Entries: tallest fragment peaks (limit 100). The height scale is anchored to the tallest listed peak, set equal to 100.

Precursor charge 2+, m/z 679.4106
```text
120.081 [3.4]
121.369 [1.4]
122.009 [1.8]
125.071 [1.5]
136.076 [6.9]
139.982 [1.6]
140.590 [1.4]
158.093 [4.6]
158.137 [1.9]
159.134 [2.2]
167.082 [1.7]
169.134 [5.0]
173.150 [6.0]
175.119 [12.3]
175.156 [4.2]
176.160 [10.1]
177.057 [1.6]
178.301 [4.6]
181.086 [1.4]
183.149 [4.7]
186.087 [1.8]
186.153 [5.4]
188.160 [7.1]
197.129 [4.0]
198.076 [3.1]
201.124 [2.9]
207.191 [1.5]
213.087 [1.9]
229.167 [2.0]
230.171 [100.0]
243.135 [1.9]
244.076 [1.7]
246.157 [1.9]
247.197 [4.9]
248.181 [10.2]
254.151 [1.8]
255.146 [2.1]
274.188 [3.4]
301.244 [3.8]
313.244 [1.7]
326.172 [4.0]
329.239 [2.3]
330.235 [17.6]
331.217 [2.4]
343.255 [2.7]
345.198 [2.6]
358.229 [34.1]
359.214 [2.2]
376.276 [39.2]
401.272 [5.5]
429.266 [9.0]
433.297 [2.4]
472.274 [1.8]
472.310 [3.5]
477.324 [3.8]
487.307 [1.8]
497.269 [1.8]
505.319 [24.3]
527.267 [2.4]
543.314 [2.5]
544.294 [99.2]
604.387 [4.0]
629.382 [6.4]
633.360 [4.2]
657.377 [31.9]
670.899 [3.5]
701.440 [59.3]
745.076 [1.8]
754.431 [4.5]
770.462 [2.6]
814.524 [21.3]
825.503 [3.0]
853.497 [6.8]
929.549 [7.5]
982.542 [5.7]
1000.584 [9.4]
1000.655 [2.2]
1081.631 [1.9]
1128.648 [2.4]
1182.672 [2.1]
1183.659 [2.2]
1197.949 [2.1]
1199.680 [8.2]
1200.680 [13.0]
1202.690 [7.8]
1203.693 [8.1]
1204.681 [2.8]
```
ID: (+229.16)-QADLPVEK(+229.16)
Posterior probability: 99%
Modified residues: a TMT 6/10/11-plex tag on the N-terminus and a TMT 6/10/11-plex tag on K8
Formula: C55[13C]8H106N12[15N]2O18
Monoisotopic mass: 1356.8019 Da
Precursor mass error: +3.5 ppm
Backbone bonds with an ion: 7 of 7
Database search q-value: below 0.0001
Organism: Mus musculus
Measured neutral mass: 1356.807 Da
Assigned peaks:
376.276	y1
505.319	y2
604.387	y3
701.440	y4
814.524	y5
929.549	y6
1000.584	y7
358.229	b1
429.266	b2
544.294	b3
657.377	b4
754.431	b5
853.497	b6
982.542	b7
487.307	y2-H2O
527.267	b3-NH3
330.235	a1
401.272	a2
629.382	a4
825.503	a6
670.899	prec-NH3(2+)
169.134	internal-PV-CO
197.129	internal-PV
326.172	internal-DLP
230.171	cleaved tag

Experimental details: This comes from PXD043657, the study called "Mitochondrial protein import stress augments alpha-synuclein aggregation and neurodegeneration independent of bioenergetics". The material is from Mus musculus. The sample: material: spinal cord, Triton X-100 insoluble fraction; extract: 0.5% Triton X-100 insoluble fraction. Protein cleavage by trypsin. Data were collected on Orbitrap Fusion Lumos.